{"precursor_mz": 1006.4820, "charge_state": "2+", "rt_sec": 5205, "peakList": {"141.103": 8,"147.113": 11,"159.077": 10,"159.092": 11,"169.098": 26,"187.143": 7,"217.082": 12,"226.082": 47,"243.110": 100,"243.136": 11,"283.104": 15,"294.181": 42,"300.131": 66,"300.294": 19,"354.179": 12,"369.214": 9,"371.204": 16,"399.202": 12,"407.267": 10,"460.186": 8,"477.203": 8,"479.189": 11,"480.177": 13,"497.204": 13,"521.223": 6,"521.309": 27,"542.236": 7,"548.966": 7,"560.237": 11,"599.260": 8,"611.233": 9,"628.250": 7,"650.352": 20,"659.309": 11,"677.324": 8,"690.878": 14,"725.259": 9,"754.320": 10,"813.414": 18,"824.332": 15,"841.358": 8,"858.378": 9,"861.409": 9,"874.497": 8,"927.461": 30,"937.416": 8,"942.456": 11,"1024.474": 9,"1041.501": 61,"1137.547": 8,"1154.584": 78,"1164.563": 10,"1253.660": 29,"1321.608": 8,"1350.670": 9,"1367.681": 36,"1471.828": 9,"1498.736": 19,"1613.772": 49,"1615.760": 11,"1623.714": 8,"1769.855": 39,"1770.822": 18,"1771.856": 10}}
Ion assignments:
147.113 → y1+ +K
294.181 → y2+ +F
407.267 → y3+ +L
521.309 → y4+ +N
650.352 → y5+ +E
813.414 → y6+ +Y
927.461 → y7+ +N
1041.501 → y8+ +N
1154.584 → y9+ +L
1253.660 → y10+ +V
1367.681 → y11+ +N
1498.736 → y12+ +M
1613.772 → y13+ +D
1769.855 → y15+ +GV
243.110 → b2+ +NQ
300.131 → b3+ +G
399.202 → b4+ +V
858.378 → b8+
1024.474 → y8-NH3+
1137.547 → y9-NH3+
1350.670 → y11-NH3+
226.082 → b2-NH3+
283.104 → b3-NH3+
497.204 → b5-NH3+
841.358 → b8-NH3+
371.204 → a4+
460.186 → internal VDMN
Potential peptides:
  NQGVDMNVLNNYENLFK (99%)
Mods: none
Formula: C87H134N24O29S
Intensity explained: 67%
Backbone bonds with an ion: 15 of 16
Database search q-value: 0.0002
Taxon: Plasmodium falciparum

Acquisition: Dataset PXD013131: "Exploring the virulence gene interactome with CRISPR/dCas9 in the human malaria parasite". Taxon: Plasmodium falciparum 3D7. Conditions of this sample: strain: 3D7. Proteolytic enzyme: trypsin. Fragment spectra were generated by HCD and measured on Q Exactive HF-X.